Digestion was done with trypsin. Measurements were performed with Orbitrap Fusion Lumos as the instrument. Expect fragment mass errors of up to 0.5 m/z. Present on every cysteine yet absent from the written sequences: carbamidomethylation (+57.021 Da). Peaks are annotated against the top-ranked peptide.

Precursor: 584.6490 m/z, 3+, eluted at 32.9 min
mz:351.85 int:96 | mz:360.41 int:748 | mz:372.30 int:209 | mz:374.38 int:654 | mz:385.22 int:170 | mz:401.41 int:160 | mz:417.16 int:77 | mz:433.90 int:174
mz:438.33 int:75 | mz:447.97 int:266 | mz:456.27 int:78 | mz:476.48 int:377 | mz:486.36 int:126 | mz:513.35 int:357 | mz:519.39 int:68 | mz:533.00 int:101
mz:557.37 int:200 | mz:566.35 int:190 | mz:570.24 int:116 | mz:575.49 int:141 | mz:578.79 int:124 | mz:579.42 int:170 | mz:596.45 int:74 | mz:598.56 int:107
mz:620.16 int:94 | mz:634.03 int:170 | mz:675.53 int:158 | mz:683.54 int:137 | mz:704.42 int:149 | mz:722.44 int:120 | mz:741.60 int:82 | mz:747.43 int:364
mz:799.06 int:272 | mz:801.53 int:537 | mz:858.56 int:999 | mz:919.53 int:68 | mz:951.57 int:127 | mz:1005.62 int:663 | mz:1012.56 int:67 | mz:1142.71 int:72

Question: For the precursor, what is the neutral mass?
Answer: The calculation (m/z − 1.00728) × 3 returns 1750.925 Da.

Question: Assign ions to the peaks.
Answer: 486.36: y4 | 557.37: y5 +A | 704.42: y6 +F | 801.53: y7 +P | 401.41: y7(2+) | 858.56: y8 +G | 1005.62: y9 +F | 1142.71: y10 +H | 533.00: y14(3+) | 385.22: b3 +RLD | 513.35: b4 +Q | 747.43: b6 +PH | 374.38: b6(2+) | 447.97: b7(2+) +F | 951.57: b8 +G | 476.48: b8(2+) | 598.56: b10(2+) +PF | 634.03: b11(2+) +A | 675.53: y12-H2O(2+) | 578.79: parent-H2O(3+)

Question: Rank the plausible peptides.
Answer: RLDQPHFGPFAITPR 0.99